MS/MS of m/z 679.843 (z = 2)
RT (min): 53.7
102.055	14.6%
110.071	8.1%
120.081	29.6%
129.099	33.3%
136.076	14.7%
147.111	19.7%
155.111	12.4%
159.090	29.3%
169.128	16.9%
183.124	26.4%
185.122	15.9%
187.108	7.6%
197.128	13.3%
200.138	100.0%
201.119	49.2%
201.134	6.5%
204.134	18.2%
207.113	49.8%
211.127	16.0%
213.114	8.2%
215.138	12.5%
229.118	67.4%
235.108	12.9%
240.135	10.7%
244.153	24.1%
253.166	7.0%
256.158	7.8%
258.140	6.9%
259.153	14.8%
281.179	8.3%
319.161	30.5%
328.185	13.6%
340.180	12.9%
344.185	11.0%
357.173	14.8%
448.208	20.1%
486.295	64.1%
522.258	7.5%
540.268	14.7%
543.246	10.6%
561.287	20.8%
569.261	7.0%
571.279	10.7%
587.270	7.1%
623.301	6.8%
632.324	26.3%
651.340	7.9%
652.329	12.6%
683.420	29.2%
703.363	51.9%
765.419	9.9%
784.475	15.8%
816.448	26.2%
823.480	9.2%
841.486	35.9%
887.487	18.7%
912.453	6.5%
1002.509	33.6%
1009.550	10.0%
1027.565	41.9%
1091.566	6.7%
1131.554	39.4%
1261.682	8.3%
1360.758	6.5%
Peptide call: NLEDAIAALEN[Deamidated]GK
Estimated probability: 99%
Molecular formula: C57H95N15O23 | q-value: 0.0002 | Measured neutral mass: 1357.671 Da
Fragment assignments: 102.055: imm E; 147.111: y1+; 187.108: y2-NH3+; 200.138: a2+; 204.134: y2+; 319.161: y3+; 357.173: b3+; 448.208: y4+; 543.246: b5+; 561.287: y5+; 632.324: y6+; 703.363: y7+; 816.448: y8+; 887.487: y9+; 1002.509: y10+; 1131.554: y11+

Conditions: Protein digestion was performed with trypsin.